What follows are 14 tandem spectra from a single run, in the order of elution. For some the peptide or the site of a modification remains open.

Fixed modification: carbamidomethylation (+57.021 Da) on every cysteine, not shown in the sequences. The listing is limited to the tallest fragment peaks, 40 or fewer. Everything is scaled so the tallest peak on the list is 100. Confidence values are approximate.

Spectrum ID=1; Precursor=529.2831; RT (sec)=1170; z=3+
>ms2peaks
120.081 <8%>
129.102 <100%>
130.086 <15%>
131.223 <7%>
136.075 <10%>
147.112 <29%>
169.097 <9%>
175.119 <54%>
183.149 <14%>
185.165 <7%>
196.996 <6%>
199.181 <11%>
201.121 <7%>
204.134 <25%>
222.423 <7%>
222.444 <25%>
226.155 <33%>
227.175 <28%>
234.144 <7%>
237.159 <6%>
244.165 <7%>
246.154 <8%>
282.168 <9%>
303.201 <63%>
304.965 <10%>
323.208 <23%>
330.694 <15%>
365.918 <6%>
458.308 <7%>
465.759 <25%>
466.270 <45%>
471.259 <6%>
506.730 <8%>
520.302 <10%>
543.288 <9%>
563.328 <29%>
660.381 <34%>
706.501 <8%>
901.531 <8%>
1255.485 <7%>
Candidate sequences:
1. KGVGSGGPSQAPPPPPR (confidence 90%)
Modifications: none
From protein: AP-4 complex accessory subunit RUSC2 (Rusc2, Q80U22)
Fragment ions: 169.097 = b2-NH3 | 175.119 = y1 | 282.168 = y5++ | 330.694 = y6++ | 543.288 = b7 | 563.328 = y5 | 660.381 = y6

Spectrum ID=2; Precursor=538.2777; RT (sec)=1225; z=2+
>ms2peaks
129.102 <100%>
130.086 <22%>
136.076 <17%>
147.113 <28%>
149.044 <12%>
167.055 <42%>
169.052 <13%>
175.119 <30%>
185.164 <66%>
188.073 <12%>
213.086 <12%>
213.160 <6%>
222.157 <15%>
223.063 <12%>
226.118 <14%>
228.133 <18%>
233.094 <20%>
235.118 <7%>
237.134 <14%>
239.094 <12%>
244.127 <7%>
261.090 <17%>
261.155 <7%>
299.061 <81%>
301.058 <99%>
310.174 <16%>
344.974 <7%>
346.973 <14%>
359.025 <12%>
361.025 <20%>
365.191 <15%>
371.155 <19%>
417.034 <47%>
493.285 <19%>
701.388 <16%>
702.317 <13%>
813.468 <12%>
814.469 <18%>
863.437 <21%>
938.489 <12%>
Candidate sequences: no confident match

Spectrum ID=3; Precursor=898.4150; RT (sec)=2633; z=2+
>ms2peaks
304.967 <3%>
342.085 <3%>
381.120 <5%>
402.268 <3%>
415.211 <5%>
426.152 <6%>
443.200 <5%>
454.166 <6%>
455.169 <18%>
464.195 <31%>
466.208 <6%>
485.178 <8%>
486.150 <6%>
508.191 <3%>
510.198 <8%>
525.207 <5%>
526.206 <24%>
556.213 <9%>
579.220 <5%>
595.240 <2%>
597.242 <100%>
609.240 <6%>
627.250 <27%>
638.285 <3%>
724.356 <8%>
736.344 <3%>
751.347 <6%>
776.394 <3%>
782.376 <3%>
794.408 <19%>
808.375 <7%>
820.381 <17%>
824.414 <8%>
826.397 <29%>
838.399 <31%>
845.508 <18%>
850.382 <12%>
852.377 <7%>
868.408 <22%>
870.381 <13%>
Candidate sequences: no confident match

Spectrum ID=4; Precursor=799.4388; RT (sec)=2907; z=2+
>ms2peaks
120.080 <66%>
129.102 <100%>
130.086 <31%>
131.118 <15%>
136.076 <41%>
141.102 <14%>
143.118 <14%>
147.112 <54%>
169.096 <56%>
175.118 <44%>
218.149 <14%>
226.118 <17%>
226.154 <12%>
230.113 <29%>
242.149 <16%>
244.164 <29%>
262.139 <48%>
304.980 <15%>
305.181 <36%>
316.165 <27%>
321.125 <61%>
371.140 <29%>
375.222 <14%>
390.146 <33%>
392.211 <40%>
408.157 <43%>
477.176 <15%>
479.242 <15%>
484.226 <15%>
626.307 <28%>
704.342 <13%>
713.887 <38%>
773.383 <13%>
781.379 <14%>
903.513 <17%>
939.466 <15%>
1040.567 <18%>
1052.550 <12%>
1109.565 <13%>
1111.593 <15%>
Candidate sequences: none found

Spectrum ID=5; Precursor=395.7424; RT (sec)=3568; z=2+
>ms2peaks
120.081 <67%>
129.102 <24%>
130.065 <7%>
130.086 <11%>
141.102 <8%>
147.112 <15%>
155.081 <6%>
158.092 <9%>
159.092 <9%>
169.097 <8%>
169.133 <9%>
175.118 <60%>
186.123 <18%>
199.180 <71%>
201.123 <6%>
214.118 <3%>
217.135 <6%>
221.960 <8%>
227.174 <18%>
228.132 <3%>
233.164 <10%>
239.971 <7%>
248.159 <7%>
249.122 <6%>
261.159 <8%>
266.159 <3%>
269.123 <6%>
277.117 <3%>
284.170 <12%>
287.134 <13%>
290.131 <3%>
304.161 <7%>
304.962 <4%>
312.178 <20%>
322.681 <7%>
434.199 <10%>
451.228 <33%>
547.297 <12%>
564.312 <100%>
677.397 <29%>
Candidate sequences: unidentified

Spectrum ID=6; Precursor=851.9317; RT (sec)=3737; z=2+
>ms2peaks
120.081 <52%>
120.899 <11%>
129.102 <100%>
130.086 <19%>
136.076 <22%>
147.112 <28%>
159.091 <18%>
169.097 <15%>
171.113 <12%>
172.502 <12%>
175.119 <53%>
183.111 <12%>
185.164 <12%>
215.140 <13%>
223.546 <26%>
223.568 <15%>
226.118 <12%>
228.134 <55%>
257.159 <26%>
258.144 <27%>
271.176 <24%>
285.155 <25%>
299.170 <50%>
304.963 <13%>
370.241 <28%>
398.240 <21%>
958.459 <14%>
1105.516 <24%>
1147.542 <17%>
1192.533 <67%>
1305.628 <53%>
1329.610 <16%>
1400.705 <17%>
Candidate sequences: not identified

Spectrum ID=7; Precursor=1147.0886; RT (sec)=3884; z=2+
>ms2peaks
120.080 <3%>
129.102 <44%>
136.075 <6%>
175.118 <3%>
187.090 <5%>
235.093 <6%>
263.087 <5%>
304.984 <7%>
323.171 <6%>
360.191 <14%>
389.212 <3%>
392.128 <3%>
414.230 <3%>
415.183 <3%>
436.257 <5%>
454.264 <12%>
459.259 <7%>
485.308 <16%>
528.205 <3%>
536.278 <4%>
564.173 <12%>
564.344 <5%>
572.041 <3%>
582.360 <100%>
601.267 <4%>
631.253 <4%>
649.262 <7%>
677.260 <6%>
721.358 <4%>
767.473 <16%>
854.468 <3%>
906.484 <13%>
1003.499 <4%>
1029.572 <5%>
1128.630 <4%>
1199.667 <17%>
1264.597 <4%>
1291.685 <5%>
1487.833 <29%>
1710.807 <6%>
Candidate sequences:
1. M(ox)MENGVKPVYVFDGKPPQLK (confidence 50%)
2. MM(ox)ENGVKPVYVFDGKPPQLK (confidence 35%)
From protein: Flap endonuclease 1 (Fen1, Q8R069)
Fragment ions for the leading candidate: 120.080 = imm(F) | 129.102 = y1-H2O | 136.075 = imm(Y) | 323.171 = int. PPQ | 360.191 = int. PVY | 436.257 = int. PPQL | 459.259 = int. PVYV | 485.308 = y4 | 582.360 = y5 | 767.473 = y7 | 1029.572 = y9 | 1128.630 = y10 | 1264.597 = b11 | 1291.685 = y11 | 1487.833 = y13

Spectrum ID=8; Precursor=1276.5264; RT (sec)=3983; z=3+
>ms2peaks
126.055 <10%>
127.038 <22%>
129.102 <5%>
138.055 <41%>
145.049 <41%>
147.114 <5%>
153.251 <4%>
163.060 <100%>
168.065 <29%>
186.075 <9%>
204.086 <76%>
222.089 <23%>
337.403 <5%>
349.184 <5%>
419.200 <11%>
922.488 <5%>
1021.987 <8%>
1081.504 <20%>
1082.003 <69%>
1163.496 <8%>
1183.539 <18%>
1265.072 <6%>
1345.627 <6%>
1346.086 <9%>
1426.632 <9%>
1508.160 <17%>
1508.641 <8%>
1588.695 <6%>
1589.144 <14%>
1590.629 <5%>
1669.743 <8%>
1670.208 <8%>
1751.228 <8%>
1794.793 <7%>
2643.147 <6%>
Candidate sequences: no peptide assigned

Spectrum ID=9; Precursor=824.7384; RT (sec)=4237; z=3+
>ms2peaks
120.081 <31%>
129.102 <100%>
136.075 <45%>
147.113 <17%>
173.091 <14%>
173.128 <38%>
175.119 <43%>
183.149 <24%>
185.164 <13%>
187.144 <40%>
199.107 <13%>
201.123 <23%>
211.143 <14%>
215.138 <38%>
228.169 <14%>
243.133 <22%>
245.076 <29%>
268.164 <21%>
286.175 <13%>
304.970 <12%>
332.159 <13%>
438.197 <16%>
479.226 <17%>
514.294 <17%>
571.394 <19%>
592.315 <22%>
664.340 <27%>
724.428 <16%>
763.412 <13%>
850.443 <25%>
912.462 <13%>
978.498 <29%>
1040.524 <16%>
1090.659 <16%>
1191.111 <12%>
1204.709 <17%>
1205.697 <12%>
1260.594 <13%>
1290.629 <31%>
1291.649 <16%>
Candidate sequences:
1. ATLVESSTSGFTPSGAGASVSMIASR with an M+1 precursor (confidence 90%)
Modifications: none
Fragment ions: 120.081 = imm(F) | 173.091 = b2 | 175.119 = y1 | 268.164 = b3-H2O | 286.175 = b3 | 514.294 = b5 | 664.340 = y6 | 763.412 = y7 | 850.443 = y8 | 978.498 = y10 | 1260.594 = b13-H2O | 1290.629 = y14

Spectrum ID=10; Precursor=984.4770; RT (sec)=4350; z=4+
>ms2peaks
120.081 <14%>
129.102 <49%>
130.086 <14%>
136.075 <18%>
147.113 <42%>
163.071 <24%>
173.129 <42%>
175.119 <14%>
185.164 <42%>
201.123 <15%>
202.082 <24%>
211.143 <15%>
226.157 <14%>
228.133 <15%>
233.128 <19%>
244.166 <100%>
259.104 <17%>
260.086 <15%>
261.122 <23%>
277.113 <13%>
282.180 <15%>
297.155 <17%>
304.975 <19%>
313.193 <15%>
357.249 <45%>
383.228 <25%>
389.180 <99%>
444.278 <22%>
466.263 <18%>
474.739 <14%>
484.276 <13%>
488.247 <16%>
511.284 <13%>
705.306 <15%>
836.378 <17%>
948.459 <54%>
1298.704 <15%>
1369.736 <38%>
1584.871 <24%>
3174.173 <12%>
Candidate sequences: unassigned

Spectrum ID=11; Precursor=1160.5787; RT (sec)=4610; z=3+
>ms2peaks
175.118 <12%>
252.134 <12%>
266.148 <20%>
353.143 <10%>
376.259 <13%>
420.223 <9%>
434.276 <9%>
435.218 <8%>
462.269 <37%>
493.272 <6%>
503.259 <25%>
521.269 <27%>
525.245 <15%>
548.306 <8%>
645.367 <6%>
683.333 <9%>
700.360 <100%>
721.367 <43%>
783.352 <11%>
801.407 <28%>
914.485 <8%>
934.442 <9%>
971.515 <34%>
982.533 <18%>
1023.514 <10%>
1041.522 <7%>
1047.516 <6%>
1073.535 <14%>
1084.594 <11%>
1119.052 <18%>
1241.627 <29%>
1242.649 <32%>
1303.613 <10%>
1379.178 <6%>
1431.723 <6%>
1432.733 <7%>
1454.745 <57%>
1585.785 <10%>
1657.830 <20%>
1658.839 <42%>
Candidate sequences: no peptide assigned

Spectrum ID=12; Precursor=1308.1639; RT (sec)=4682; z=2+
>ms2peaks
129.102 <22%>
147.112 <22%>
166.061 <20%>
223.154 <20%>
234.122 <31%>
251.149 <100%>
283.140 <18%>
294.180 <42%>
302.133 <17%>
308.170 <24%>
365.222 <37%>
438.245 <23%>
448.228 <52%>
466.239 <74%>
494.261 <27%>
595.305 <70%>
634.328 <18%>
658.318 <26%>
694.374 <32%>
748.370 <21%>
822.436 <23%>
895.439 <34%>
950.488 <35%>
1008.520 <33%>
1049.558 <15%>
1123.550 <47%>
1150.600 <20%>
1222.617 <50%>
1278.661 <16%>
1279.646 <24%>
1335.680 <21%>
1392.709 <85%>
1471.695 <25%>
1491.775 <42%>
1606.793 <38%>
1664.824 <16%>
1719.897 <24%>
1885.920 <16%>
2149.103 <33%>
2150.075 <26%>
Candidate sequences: no reliable match

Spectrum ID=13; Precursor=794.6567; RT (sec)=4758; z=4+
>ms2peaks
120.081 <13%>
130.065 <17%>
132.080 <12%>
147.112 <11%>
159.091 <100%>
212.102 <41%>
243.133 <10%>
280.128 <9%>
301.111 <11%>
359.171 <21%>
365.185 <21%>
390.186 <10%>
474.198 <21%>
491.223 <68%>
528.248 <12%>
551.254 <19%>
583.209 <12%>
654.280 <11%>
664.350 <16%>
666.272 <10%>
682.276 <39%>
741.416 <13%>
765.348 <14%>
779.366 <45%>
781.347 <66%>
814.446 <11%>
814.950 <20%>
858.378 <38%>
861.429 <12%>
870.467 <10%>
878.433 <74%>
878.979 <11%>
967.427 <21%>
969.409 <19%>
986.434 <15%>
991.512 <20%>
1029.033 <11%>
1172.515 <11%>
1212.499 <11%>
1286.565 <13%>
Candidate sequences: none found

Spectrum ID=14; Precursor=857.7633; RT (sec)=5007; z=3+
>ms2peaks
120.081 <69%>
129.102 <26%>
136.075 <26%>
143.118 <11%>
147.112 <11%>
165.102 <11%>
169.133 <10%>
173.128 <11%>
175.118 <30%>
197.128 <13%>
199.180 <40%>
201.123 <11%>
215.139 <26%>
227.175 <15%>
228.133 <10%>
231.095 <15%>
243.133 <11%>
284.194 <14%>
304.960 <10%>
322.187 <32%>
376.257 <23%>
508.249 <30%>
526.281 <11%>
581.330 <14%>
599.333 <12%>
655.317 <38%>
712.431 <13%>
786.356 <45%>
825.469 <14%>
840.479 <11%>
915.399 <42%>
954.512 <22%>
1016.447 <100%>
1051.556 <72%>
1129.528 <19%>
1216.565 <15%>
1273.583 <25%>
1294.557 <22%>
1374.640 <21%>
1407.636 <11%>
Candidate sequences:
1. ELDKLLQGGIETGSITEMFGEFR with an M+1 precursor (confidence 90%)
Modifications: none
Fragment ions: 120.081 = imm(F) | 173.128 = int. SI-CO | 175.118 = y1 | 199.180 = int. LL-CO | 201.123 = int. SI | 215.139 = a2 | 227.175 = int. LL | 228.133 = int. GGI | 231.095 = int. ET | 243.133 = b2 | 322.187 = y2 | 508.249 = y4 | 581.330 = b5-H2O | 599.333 = b5 | 655.317 = y5 | 786.356 = y6 | 840.479 = b7 | 915.399 = y7 | 954.512 = b9 | 1016.447 = y8 | 1129.528 = y9 | 1216.565 = y10 | 1273.583 = y11 | 1374.640 = y12

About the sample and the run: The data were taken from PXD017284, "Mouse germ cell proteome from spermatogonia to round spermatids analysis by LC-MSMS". Biological source: Mus musculus. Proteomic profiling of mouse male germ cells isolated at nine sub-stages of spermatogenesis, from spermatogonia through meiosis to round spermatids. Each sample's peptides were split into five high-pH fractions and each fraction was analysed three times. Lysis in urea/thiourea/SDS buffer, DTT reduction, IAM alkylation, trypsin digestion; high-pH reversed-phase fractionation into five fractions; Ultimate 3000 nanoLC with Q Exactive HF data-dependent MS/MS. Conditions of this sample: material: male germ cells; fraction: fraction 4. Protease for the digest: trypsin. Instrument: Q Exactive HF; fragmentation: HCD.